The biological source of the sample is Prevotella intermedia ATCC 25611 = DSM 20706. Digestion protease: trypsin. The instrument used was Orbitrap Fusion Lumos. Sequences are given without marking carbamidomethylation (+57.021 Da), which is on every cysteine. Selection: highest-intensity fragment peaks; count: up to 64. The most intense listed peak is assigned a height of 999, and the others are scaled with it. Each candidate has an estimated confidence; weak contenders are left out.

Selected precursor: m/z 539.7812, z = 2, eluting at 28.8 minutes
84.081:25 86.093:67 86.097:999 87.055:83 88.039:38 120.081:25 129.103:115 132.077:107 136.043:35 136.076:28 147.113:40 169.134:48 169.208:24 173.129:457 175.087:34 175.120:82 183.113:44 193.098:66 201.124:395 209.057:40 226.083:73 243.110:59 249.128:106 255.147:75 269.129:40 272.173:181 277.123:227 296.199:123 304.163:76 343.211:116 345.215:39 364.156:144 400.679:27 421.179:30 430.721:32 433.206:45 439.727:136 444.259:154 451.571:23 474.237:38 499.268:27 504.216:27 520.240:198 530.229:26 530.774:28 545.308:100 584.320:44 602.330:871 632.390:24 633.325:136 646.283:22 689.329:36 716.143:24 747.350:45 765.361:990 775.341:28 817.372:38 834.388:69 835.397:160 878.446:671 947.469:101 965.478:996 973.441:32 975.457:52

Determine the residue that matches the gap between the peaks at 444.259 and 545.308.
The observed gap, 101.049, agrees with the residue mass of threonine (T), 101.048.

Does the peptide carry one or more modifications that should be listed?
Yes, this peptide has dioxidation on M4.

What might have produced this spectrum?
1) ISLM[+31.9898]GTTAPR, strong

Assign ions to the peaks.
L/I immonium	86.097
a2	173.129
y1	175.120
b2-H2O	183.113
b2	201.124
LM[+31.9898]-CO internal	249.128
y2-NH3	255.147
y2	272.173
LM[+31.9898] internal	277.123
b3-H2O	296.199
y3	343.211
SLM[+31.9898] internal	364.156
SLM[+31.9898]G internal	421.179
y8-H2O++	430.721
y8++	439.727
y4	444.259
y9-H2O++	474.237
y5	545.308
y6-H2O	584.320
y6	602.330
y7-H2O	747.350
y7	765.361
y8	878.446
y9-H2O	947.469
y9	965.478

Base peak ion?
m/z 86.097 = L/I immonium; the immonium ion of leucine or isoleucine.

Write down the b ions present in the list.
b2.

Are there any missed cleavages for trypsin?
Missed cleavages: none.

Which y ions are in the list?
y1, y2, y3, y4, y5, y6, y7, y8 and y9.